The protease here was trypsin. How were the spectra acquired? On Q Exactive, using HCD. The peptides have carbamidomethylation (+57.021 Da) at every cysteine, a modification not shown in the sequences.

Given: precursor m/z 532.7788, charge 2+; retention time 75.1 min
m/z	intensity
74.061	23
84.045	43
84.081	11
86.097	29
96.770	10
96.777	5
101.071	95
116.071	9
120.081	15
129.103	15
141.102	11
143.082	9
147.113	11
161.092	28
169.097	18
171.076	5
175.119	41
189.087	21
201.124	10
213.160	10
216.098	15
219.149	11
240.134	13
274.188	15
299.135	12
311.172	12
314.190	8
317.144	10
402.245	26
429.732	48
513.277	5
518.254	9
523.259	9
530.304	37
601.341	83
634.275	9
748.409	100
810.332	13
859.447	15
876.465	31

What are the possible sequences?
{"TSQFAQQVR": "high"}

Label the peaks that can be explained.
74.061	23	a1
84.045	43	immonium Q-NH3
84.081	11	unknown
86.097	29	unknown
96.770	10	unknown
96.777	5	unknown
101.071	95	immonium Q
116.071	9	unknown
120.081	15	immonium F
129.103	15	unknown
141.102	11	unknown
143.082	9	unknown
147.113	11	unknown
161.092	28	a2
169.097	18	unknown
171.076	5	b2-H2O
175.119	41	y1
189.087	21	b2
201.124	10	unknown
213.160	10	unknown
216.098	15	int SQ
219.149	11	unknown
240.134	13	unknown
274.188	15	y2
299.135	12	b3-H2O
311.172	12	unknown
314.190	8	unknown
317.144	10	b3
402.245	26	y3
429.732	48	unknown
513.277	5	y4-NH3
518.254	9	unknown
523.259	9	unknown
530.304	37	y4
601.341	83	y5
634.275	9	unknown
748.409	100	y6
810.332	13	unknown
859.447	15	y7-NH3
876.465	31	y7

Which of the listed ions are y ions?
y1, y2, y3, y4, y5, y6 and y7.

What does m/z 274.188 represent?
Peak at m/z 274.188, assigned y2: the last 2 residues (VR), charge 1+.